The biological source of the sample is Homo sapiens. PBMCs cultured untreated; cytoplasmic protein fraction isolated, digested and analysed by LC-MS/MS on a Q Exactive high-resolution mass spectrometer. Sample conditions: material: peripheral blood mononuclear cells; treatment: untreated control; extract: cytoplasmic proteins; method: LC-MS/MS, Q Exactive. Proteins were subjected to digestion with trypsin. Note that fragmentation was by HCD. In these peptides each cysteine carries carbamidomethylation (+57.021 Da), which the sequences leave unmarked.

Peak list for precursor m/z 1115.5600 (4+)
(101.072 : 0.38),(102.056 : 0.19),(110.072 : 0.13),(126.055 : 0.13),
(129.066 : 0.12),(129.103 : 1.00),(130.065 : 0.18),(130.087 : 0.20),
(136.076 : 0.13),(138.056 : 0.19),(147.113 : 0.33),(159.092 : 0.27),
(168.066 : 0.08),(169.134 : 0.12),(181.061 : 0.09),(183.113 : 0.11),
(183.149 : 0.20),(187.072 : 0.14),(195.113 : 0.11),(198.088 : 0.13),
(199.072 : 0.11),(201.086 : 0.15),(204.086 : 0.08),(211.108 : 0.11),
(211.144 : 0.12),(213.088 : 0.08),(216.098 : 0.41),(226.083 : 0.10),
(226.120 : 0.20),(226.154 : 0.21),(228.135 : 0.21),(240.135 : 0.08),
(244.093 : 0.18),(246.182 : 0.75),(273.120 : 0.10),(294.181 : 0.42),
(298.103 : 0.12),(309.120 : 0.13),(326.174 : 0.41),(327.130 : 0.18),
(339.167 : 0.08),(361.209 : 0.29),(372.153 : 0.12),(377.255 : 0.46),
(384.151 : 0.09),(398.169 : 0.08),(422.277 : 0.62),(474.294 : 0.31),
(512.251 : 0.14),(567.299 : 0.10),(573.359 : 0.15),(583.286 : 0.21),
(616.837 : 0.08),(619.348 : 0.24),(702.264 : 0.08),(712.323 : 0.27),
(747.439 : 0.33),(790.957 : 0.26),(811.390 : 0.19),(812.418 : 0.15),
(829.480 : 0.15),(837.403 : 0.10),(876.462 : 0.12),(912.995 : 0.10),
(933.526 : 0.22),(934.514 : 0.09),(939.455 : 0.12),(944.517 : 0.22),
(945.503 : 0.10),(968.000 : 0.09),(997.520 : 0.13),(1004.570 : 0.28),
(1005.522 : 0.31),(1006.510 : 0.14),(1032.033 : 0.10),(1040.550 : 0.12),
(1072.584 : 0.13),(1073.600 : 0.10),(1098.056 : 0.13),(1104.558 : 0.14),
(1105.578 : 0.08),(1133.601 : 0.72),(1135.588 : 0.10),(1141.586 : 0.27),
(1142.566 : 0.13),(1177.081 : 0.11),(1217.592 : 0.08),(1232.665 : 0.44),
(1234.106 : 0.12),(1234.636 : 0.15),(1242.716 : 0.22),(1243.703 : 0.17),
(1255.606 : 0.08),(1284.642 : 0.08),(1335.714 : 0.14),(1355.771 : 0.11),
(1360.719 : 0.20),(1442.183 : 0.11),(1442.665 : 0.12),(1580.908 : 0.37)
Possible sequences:
#1 KPPVPLDWAEVQSQGEETNASDQQNEPQLGLKDQQVLDVK with an M+1 precursor - fairly confident, 90%
Calculated mass: 4457.1987 Da; Explained intensity: 68%; Backbone bonds with an ion: 26 of 39; Source protein: SUMO-activating enzyme subunit 2 (UBA2, Q9UBT2); Taxon: Homo sapiens; Measured neutral mass: 4458.211 Da (M+1 peak); Order not fixed by the main ion series: K1-P2, P3-V4, P5-D7, S13-Q14, G15-E17, Q23-E26, P27-Q28, G30-L31
Explained peaks: imm. Q 101.072 | imm. E 102.056 | y1-H2O+ 129.103 | y1-NH3+ 130.087 | y1+ 147.113 | imm. W 159.092 | internal PL-CO 183.149 | internal GE 187.072 | internal PP 195.113 | internal QS-H2O 198.088 | internal AE 201.086 | internal PL 211.144 | internal QS 216.098 | internal PQ 226.120 | b2+ 226.154 | internal VQ 228.135 | internal DQ 244.093 | y2+ 246.182 | internal SQG 273.120 | internal PPV 294.181 | internal PLD 326.174 | y3+ 361.209 | internal DQQ 372.153 | b4+ 422.277 | y4+ 474.294 | internal PLDW 512.251 | b10++ 567.299 | y5+ 573.359 | internal PLDWA 583.286 | b11++ 616.837 | internal PPVPLD 619.348 | b7+ 747.439 | y14++ 790.957 | y7+ 829.480 | b8+ 933.526 | y8+ 944.517 | y17-NH3++ 968.000 | b9+ 1004.570 | y18-NH3++ 1032.033 | y18++ 1040.550 | y9+ 1072.584 | y19++ 1098.056 | b10+ 1133.601 | y20++ 1141.586 | y21++ 1177.081 | b11+ 1232.665 | y22++ 1234.106 | y11+ 1242.716 | y23++ 1284.642 | y12+ 1355.771 | b12+ 1360.719 | y26++ 1442.183 | y14+ 1580.908